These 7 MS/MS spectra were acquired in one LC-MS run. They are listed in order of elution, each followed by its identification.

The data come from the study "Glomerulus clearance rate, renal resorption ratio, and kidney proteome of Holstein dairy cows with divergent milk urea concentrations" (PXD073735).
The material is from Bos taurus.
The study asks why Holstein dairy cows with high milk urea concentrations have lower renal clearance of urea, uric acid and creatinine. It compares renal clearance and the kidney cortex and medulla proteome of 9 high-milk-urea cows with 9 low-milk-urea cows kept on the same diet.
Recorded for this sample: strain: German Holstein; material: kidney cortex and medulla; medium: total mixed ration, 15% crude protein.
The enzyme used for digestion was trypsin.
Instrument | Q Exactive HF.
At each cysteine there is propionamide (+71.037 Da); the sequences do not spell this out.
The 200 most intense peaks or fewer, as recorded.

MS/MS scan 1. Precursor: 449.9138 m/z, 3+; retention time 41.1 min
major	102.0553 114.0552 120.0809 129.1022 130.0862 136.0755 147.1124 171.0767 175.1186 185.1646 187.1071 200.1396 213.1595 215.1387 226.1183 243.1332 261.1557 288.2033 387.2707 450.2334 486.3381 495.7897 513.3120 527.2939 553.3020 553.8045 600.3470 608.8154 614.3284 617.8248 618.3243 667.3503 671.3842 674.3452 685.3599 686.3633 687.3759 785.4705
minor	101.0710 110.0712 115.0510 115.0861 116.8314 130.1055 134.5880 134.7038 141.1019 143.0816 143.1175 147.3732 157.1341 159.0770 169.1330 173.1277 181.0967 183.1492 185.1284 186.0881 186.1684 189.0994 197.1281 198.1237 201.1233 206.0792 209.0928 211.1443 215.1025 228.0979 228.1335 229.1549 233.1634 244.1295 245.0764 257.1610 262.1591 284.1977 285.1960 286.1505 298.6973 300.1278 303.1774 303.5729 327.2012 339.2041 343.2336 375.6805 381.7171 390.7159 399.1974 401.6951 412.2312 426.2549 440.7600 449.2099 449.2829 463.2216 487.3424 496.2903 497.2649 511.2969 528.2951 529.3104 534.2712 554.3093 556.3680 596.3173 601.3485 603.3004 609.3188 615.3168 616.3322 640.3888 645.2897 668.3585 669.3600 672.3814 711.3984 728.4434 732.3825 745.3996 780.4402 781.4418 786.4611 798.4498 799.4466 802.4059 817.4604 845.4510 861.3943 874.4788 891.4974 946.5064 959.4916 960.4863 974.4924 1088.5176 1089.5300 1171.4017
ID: LEDVYRPTINK
Certainty: 99%
Taxon: Bos taurus
Observed mass: 1346.720 Da
Explained peaks: 102.0553 = E immonium, 129.1022 = y1-H2O, 130.0862 = y1-NH3, 130.1055 = y1-H2O iso1, 136.0755 = Y immonium, 147.1124 = y1, 215.1387 = a2, 243.1332 = b2, 244.1295 = y2-NH3, 261.1557 = y2, 262.1591 = y2 iso1, 495.7897 = y8^2, 496.2903 = y8^2 iso1, 553.3020 = y9^2, 553.8045 = y9^2 iso1, 554.3093 = y9^2 iso2, 608.8154 = y10-H2O^2, 609.3188 = y10-H2O^2 iso1, 617.8248 = y10^2, 618.3243 = y10^2 iso1, 728.4434 = y6, 874.4788 = y7-NH3, 891.4974 = y7, 974.4924 = b8

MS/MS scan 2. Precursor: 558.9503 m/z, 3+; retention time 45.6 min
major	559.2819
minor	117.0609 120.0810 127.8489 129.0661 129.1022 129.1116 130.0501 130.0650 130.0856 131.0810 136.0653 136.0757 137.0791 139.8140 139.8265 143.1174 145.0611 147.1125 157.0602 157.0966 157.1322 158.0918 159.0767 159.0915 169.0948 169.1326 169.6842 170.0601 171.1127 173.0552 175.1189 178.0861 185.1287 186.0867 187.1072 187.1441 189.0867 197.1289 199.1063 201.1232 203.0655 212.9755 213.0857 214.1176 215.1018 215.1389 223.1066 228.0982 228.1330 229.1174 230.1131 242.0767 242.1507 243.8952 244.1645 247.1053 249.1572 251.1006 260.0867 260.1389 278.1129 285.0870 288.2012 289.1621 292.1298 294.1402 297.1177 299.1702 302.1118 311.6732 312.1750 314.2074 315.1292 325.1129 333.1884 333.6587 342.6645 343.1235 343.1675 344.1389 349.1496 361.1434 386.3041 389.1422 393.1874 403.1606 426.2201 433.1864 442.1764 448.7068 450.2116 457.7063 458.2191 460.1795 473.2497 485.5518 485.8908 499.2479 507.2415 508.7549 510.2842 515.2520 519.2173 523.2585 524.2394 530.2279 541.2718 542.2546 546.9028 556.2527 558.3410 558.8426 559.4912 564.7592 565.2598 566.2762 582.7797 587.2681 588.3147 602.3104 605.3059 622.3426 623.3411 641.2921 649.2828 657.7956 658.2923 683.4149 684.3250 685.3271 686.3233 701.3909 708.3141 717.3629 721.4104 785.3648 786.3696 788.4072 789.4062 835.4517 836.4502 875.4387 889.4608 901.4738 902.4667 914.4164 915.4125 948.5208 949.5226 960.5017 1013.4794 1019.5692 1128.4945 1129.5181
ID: YSQYNALNVPVHNR
Certainty: 99%
Taxon: Bos taurus
Observed mass: 1673.829 Da
Explained peaks: 129.1116 = R immonium, 136.0757 = Y immonium, 137.0791 = Y immonium iso1, 158.0918 = y1-NH3, 175.1189 = y1, 223.1066 = a2, 251.1006 = b2, 289.1621 = y2, 299.1702 = NAL internal, 311.6732 = y5^2, 312.1750 = y5^2 iso1, 349.1496 = YNA internal, 426.2201 = y3, 510.2842 = y9^2, 605.3059 = y5-NH3, 622.3426 = y5, 623.3411 = y5 iso1, 721.4104 = y6, 835.4517 = y7, 836.4502 = y7 iso1, 1019.5692 = y9
Probably co-isolated: SDGTWDVETPHGSMR (3+, m/z 558.91): 203.0655 = b2, 260.0867 = b3, 450.2116 = y4, 587.2681 = y5, 684.3250 = y6, 914.4164 = y8, 1013.4794 = y9

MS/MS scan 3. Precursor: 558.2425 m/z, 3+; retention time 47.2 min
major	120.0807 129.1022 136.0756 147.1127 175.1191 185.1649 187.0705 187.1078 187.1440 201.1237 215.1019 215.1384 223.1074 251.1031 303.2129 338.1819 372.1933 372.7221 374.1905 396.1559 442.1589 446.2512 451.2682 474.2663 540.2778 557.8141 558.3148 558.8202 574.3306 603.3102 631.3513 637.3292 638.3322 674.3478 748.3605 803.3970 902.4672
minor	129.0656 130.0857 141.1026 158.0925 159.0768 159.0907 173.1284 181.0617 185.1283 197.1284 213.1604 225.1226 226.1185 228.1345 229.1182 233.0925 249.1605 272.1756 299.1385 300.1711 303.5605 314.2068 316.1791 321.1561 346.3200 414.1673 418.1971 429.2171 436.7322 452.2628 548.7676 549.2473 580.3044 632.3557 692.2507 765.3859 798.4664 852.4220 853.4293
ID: YSYYDESQGEIYR
Certainty: 99%
Taxon: Bos taurus
Observed mass: 1671.706 Da
Explained peaks: 136.0756 = Y immonium, 158.0925 = y1-NH3, 175.1191 = y1, 223.1074 = a2, 233.0925 = b2-H2O, 251.1031 = b2, 321.1561 = y2-NH3, 338.1819 = y2, 374.1905 = y6-H2O^2, 396.1559 = b3-H2O, 414.1673 = b3, 418.1971 = y7-NH3^2, 442.1589 = YYD internal, 451.2682 = y3, 580.3044 = y4, 637.3292 = y5, 638.3322 = y5 iso1, 692.2507 = b5, 748.3605 = y6-NH3, 765.3859 = y6, 852.4220 = y7, 853.4293 = y7 iso1

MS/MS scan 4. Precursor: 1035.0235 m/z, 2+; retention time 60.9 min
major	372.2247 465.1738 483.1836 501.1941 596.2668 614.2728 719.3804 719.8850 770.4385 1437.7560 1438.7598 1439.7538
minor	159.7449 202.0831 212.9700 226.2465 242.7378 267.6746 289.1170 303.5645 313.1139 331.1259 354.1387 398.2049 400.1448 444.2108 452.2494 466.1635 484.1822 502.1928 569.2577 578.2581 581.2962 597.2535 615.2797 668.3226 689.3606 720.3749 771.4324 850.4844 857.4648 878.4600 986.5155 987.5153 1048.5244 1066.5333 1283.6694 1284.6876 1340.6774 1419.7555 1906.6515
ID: ESNSTIPGPSLESPISTPAGK
Certainty: 90%
Taxon: Bos taurus
Observed mass: 2068.032 Da
Explained peaks: 202.0831 = SN internal, 313.1139 = b3-H2O, 331.1259 = b3, 372.2247 = y4, 400.1448 = b4-H2O, 452.2494 = PGPSL internal, 501.1941 = b5-H2O, 502.1928 = b5-H2O iso1, 614.2728 = b6-H2O, 615.2797 = b6-H2O iso1, 719.3804 = y15^2, 719.8850 = y15^2 iso1, 770.4385 = y8, 857.4648 = y9, 986.5155 = y10, 987.5153 = y10 iso1, 1283.6694 = y13, 1340.6774 = y14, 1419.7555 = y15-H2O, 1437.7560 = y15, 1438.7598 = y15 iso1, 1439.7538 = y15 iso2

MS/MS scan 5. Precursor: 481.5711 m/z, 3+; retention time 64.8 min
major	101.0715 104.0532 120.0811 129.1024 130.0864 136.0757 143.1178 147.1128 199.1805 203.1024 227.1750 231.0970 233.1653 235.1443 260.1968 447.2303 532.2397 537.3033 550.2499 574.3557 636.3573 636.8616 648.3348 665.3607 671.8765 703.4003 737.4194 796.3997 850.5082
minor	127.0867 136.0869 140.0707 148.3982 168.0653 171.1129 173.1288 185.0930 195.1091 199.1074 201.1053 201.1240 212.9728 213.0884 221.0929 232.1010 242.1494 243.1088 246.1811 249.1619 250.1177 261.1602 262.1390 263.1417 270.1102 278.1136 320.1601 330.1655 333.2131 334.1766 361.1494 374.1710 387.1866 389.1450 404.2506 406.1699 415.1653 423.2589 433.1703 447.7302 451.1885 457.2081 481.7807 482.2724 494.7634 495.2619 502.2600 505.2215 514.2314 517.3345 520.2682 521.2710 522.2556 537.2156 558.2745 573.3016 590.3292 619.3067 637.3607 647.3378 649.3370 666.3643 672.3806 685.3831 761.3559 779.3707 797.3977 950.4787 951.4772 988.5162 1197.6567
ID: TEVYGPMQNYLK
Certainty: 99%
Taxon: Bos taurus
Observed mass: 1441.691 Da
Explained peaks: 101.0715 = Q immonium, 104.0532 = M immonium, 129.1024 = y1-H2O, 130.0864 = y1-NH3, 136.0757 = Y immonium, 147.1128 = y1, 203.1024 = a2, 213.0884 = b2-H2O, 231.0970 = b2, 232.1010 = b2 iso1, 260.1968 = y2, 320.1601 = VYG internal, 330.1655 = b3, 406.1699 = QNY internal, 423.2589 = y3, 447.2303 = y7^2, 447.7302 = y7^2 iso1, 522.2556 = a5, 532.2397 = b5-H2O, 537.2156 = MQNY internal, 537.3033 = y4, 550.2499 = b5, 648.3348 = y5-NH3, 649.3370 = y5-NH3 iso1, 665.3607 = y5, 666.3643 = y5 iso1, 779.3707 = y6-NH3, 796.3997 = y6, 797.3977 = y6 iso1, 950.4787 = y8, 951.4772 = y8 iso1
Probably co-isolated: LLYGLASVK (2+, m/z 482.30): 227.1750 = b2, 246.1811 = y2, 333.2131 = y3, 404.2506 = y4, 517.3345 = y5, 574.3557 = y6, 737.4194 = y7

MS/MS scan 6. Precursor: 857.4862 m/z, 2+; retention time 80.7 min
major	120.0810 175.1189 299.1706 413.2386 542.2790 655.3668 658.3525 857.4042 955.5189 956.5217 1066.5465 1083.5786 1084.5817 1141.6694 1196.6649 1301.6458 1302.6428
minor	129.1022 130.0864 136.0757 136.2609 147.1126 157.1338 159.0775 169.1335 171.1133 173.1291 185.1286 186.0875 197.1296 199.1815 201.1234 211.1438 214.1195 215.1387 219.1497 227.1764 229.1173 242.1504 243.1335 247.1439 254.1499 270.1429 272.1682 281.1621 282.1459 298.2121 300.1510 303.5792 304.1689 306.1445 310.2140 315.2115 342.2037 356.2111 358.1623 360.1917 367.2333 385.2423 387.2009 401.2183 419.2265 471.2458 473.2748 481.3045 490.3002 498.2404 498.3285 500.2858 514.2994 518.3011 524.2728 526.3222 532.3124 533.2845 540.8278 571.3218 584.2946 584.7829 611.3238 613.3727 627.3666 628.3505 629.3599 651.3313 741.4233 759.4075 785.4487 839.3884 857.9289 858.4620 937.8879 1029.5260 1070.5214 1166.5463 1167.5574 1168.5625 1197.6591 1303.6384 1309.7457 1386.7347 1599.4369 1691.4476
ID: VFGTLLQPVTPSLADR
Certainty: 90%
Taxon: Bos taurus
Observed mass: 1712.958 Da
Explained peaks: 120.0810 = F immonium, 157.1338 = LA-CO internal, 159.0775 = GT internal, 169.1335 = PV-CO internal, 173.1291 = VT-CO internal, 175.1189 = y1, 185.1286 = LA internal, 197.1296 = PV internal, 199.1815 = LL-CO internal, 201.1234 = VT internal, 215.1387 = TL internal, 219.1497 = a2, 227.1764 = LL internal, 242.1504 = LQ internal, 247.1439 = b2, 304.1689 = b3, 306.1445 = FGT internal, 385.2423 = GTLL internal, 387.2009 = b4-H2O, 419.2265 = FGTL internal, 490.3002 = a5, 500.2858 = b5-H2O, 518.3011 = b5, 533.2845 = y10-H2O^2, 613.3727 = b6-H2O, 658.3525 = y6, 741.4233 = b7-H2O, 759.4075 = y7, 955.5189 = y9, 956.5217 = y9 iso1, 1066.5465 = y10-NH3, 1083.5786 = y10, 1084.5817 = y10 iso1, 1196.6649 = y11, 1197.6591 = y11 iso1, 1309.7457 = y12

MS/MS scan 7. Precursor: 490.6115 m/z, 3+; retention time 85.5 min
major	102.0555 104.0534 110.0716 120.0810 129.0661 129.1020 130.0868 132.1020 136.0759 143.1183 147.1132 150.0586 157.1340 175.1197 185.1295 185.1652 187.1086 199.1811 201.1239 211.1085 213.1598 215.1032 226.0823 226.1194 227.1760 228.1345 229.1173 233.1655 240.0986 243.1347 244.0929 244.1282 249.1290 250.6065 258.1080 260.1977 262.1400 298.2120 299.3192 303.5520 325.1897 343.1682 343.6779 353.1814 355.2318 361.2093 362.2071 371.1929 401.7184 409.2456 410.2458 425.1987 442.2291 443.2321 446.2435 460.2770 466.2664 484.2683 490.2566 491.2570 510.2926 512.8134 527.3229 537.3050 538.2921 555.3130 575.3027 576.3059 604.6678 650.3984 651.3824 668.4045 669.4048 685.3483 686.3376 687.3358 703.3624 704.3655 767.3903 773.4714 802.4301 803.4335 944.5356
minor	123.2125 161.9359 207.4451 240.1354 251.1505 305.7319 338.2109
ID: EQLLALVQDVVDK
Certainty: 99%
Observed mass: 1468.813 Da
Explained peaks: 102.0555 = a1, 129.1020 = y1-H2O, 130.0868 = y1-NH3, 147.1132 = y1, 157.1340 = LA-CO internal, 185.1295 = LA internal, 185.1652 = LV-CO internal, 187.1086 = DV-CO internal, 199.1811 = LL-CO internal, 213.1598 = LV internal, 215.1032 = DV internal, 227.1760 = LL internal, 228.1345 = VQ internal, 240.0986 = b2-H2O, 244.0929 = QD internal, 244.1282 = y2-H2O, 258.1080 = b2, 262.1400 = y2, 298.2120 = LLA internal, 353.1814 = b3-H2O, 355.2318 = QLL internal, 361.2093 = y3, 371.1929 = b3, 401.7184 = y7^2, 442.2291 = VQDV internal, 443.2321 = VQDV internal iso1, 460.2770 = y4, 466.2664 = b4-H2O, 527.3229 = a5, 537.3050 = b5-H2O, 538.2921 = b5-NH3, 555.3130 = b5, 575.3027 = y5, 576.3059 = y5 iso1, 668.4045 = b6, 669.4048 = b6 iso1, 685.3483 = y6-H2O, 686.3376 = y6-NH3, 687.3358 = y6-NH3 iso1, 703.3624 = y6, 704.3655 = y6 iso1, 802.4301 = y7, 803.4335 = y7 iso1